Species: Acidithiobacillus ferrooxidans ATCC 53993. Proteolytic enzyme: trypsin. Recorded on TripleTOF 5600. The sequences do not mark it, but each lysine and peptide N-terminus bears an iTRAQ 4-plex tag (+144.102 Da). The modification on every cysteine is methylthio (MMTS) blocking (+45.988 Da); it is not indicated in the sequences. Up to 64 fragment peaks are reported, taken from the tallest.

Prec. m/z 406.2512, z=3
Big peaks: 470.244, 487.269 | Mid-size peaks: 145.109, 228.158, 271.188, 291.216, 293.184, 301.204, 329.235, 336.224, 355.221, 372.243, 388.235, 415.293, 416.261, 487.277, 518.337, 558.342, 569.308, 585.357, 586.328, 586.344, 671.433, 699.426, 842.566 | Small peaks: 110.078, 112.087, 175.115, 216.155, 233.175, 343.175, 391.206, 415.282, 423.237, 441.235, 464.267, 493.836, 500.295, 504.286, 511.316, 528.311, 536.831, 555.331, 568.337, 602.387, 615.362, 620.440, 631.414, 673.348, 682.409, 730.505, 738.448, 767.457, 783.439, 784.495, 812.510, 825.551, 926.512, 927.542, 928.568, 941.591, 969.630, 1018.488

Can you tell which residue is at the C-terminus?
Lysine (K).

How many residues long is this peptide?
Number of residues: 8.

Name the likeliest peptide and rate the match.
* ARDVLLNK 0.99

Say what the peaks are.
{"112.087": "R-NH3 immonium", "145.109": "intact tag", "291.216": "y1", "355.221": "b2-NH3", "372.243": "b2", "388.235": "y2-NH3", "470.244": "b3-NH3", "487.277": "b3", "518.337": "y3", "568.337": "b4-H2O", "569.308": "b4-NH3", "586.344": "b4", "631.414": "y4", "671.433": "a5", "682.409": "b5-NH3", "699.426": "b5", "730.505": "y5", "812.510": "b6"}

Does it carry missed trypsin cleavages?
1 left uncut: after R2.

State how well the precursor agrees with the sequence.
Using the theoretical m/z of 406.2587, one obtains an error of -18.5 ppm.